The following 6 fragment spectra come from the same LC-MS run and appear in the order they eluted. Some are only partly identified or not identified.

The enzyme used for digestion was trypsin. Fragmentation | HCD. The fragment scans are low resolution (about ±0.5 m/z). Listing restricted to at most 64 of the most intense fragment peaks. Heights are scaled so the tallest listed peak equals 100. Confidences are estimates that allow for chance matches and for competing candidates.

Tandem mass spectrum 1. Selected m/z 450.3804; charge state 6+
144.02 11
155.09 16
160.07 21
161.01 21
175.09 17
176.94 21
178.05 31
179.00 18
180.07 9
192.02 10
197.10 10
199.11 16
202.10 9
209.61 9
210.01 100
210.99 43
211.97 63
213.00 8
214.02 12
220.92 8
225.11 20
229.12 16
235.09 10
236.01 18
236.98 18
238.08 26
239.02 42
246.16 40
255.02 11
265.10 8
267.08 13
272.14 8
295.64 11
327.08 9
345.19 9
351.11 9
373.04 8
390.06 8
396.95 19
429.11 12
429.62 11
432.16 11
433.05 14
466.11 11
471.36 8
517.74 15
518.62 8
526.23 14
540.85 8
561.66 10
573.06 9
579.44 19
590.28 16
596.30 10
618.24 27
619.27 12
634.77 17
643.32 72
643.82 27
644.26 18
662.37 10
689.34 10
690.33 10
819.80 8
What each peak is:
175.09  y1 +R
272.14  y2 +P
596.30  y5 +PAR
643.32  y10^2
819.80  y13^2 +SHE
590.28  b4
295.64  b4^2
373.04  b6^2 +PG
246.16  a2
Rank 1: C(cam)IC(cam)RPGFAPSHEPHH(cam)C(cam)TPARPR (0.55); alternatively C(cam)IC(cam)RPGFAPSHEPH(cam)HC(cam)TPARPR (0.15)

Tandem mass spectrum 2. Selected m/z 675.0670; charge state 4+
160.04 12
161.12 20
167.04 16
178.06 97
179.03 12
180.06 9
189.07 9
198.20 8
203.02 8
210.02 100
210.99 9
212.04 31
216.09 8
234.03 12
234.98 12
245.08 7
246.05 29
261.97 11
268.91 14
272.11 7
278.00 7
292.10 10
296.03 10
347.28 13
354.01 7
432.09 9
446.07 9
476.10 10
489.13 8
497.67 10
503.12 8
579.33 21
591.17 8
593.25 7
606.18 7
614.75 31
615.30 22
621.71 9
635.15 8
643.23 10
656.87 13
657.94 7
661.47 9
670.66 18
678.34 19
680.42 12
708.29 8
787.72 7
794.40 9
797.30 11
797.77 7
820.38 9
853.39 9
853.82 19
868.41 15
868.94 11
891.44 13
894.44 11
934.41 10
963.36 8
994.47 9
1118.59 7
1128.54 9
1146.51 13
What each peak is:
272.11  y2 +PR
994.47  y8
820.38  y13^2
868.41  y14^2 +P
891.44  b7
1146.51  b10 +APS
680.42  y6-NH3
1128.54  b10-H2O
246.05  a2
934.41  a8
1118.59  a10
579.33  y5-NH3 or y14^3
614.75  y10^2 or b15^3
Rank 1: C(cam)IC(cam)RPGFAPSH(cam)EPHHC(cam)TPARPR (0.35); alternatively C(cam)IC(cam)RPGFAPSHEPH(cam)HC(cam)TPARPR (0.20); alternatively C(cam)IC(cam)RPGFAPSHE(cam)PHHC(cam)TPARPR (0.15)

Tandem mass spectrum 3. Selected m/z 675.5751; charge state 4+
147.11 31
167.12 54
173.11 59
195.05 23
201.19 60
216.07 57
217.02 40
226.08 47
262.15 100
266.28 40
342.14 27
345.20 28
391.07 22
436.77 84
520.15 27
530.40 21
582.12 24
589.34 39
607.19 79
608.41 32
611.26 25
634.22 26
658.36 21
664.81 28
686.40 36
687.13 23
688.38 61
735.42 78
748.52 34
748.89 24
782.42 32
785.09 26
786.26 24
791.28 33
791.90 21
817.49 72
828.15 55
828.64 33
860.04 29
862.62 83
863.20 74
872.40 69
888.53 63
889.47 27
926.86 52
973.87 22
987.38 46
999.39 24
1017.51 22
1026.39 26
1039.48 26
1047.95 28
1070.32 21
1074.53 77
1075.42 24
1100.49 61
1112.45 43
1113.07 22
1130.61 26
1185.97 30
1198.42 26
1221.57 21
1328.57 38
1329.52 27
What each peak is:
147.11  y1 +K
262.15  y2 +D
391.07  y3 +E
520.15  y4 +E
607.19  y5 +S
735.42  y6 +K
872.40  y7 +H
436.77  y7^2
987.38  y8 +D
1100.49  y9 +L
1328.57  y11 +LD
664.81  y11^2
1047.95  y17^2
1185.97  y19^2 +EF
201.19  b2 +LS
999.39  b8
686.40  b11^2 +EDK
1198.42  y10-NH3
973.87  b16-H2O^2
173.11  a2
791.28  y19^3 or b13-H2O^2
1039.48  y17-NH3^2 or y17-H2O^2
1329.52  y11 isotope
Rank 1: LSQEFH(cam)SLEDKLDLDHKSEEDK (0.50); alternatively LSQE(cam)FHSLEDKLDLDHKSEEDK (0.10); alternatively LSQEFHSLE(cam)DKLDLDHKSEEDK (0.05)

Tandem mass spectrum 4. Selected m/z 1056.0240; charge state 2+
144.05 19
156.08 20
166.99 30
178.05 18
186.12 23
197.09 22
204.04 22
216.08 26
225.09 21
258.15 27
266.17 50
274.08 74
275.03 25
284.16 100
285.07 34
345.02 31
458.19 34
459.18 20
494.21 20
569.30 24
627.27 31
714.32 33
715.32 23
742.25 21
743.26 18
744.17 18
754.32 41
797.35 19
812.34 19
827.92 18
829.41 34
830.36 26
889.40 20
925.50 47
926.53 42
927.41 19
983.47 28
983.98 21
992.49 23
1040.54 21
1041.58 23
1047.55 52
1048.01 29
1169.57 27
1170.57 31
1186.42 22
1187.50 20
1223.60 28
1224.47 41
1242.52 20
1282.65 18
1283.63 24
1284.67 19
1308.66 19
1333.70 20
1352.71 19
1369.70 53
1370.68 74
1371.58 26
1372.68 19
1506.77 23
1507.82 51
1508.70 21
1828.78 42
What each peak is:
284.16  y2 +HK
569.30  y4 +LD(cam)
797.35  y6 +LD
925.50  y7 +K
1040.54  y8 +D
1169.57  y9 +E
1282.65  y10 +L
1369.70  y11 +S
1506.77  y12 +H
754.32  y12^2
458.19  b4
742.25  b6 +FH
829.41  b7 +S
1186.42  b10 +LED
266.17  y2-H2O
1352.71  y11-NH3
812.34  b7-NH3
714.32  a6 or b12^2
1048.01  precursor-NH3^2
1187.50  b10 isotope
Rank 1: LSQEFHSLEDKLDLD(cam)HK (0.65)

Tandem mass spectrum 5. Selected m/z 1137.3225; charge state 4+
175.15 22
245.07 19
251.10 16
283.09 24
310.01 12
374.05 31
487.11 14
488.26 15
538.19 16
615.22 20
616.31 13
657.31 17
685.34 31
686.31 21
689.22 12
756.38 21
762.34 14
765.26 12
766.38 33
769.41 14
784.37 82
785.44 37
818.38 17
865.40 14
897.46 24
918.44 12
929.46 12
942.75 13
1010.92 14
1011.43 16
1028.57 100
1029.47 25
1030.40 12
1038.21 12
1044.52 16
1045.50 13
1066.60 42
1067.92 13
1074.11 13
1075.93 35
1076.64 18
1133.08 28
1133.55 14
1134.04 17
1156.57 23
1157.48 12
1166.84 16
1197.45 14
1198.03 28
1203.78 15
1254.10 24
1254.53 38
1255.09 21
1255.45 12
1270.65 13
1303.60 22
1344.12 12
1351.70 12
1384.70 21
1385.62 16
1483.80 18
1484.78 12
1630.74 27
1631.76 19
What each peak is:
175.15  y1 +R
818.38  y6
1028.57  y8 +PI
1156.57  y9 +K
1270.65  y10 +N
1384.70  y11 +N
1483.80  y12 +V
1630.74  y13 +F
929.46  y15^2 +QV
1075.93  y17^2 +EY
1197.45  y19^2 +EN(deam)
1254.53  y20^2 +L
1303.60  y21^2 +V
1203.78  y29^3
251.10  b2 +LH
538.19  b5 +TDA
685.34  b6 +F
784.37  b7 +V
1066.60  b10 +PGQ
766.38  b7-H2O
657.31  a6
756.38  a7
785.44  b7 isotope
1029.47  y8 isotope
1157.48  y9 isotope
1385.62  y11 isotope
1484.78  y12 isotope
1631.76  y13 isotope
Rank 1: LHTDAFVPGQPFELQFLVLEN(deam)EYQVFVNNKPIC(cam)QFAHR (0.80); alternatively LHTDAFVPGQPFELQFLVLENEYQ(deam)VFVNNKPIC(cam)QFAHR (0.05)

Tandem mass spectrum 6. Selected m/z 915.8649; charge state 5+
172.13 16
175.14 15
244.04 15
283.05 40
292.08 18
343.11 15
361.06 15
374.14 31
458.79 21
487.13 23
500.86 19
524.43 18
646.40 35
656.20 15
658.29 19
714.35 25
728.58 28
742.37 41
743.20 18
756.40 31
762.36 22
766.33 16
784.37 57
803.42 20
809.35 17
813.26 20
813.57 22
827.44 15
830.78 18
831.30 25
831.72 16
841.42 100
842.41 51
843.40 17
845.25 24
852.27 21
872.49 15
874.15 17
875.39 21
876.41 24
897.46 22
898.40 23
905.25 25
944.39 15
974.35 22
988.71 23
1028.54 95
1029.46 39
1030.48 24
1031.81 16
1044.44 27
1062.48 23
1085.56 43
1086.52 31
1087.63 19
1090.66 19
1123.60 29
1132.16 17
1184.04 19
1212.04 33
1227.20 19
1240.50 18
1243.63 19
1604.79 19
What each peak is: -
Rank 1: no reliable match